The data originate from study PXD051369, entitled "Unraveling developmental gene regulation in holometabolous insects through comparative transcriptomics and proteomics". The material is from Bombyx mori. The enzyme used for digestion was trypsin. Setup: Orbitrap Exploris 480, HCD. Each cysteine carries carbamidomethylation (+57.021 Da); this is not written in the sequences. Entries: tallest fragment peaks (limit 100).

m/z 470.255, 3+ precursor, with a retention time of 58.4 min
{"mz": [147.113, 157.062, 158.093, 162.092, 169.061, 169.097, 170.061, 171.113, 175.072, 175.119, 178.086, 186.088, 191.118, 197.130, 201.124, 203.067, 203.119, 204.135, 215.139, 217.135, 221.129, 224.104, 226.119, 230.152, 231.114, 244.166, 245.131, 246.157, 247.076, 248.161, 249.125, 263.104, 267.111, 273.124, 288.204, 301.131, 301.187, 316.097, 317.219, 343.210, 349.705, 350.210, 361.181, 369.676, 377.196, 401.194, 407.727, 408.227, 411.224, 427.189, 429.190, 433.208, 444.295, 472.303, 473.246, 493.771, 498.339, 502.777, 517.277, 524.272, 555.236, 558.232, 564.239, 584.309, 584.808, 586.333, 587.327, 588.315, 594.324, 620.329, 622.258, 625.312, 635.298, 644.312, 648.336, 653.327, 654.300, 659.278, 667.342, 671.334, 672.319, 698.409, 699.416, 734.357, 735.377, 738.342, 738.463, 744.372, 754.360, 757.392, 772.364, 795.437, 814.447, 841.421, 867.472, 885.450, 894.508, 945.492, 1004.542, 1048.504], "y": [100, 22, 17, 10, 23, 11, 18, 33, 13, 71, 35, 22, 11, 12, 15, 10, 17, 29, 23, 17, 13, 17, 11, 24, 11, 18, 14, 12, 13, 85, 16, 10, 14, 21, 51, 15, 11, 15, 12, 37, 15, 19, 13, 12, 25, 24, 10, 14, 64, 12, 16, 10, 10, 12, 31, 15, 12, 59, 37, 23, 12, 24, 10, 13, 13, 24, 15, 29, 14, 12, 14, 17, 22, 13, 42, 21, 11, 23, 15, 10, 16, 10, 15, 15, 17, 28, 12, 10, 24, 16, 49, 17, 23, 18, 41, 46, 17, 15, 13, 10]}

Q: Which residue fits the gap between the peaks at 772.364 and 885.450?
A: Peak-to-peak difference 113.086; matches leucine or isoleucine (L/I), residue mass 113.084.

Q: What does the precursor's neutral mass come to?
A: With 1.00728 as the proton mass, (m/z − 1.00728) × 3 = 1407.743 Da.

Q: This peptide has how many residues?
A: 12 residues in total.

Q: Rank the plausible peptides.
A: LGAYHETLIYTK (0.99)

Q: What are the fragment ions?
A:
147.113,y1
248.161,y2
411.224,y3
1004.542,y8
502.777,y8++
584.309,y9++
648.336,y11++
171.113,b2
772.364,b7
885.450,b8
230.152,y2-H2O
493.771,y8-H2O++
754.360,b7-H2O
744.372,a7
429.190,int GAYH
584.808,y9++ M+1
Apparently also in the isolation window: ANEFMDLDKPAR, charge 3, m/z 469.56; its peaks: y1 175.119, b2 186.088, y2 246.157, y3 343.210, y5 586.333, y6 699.416, y7 814.447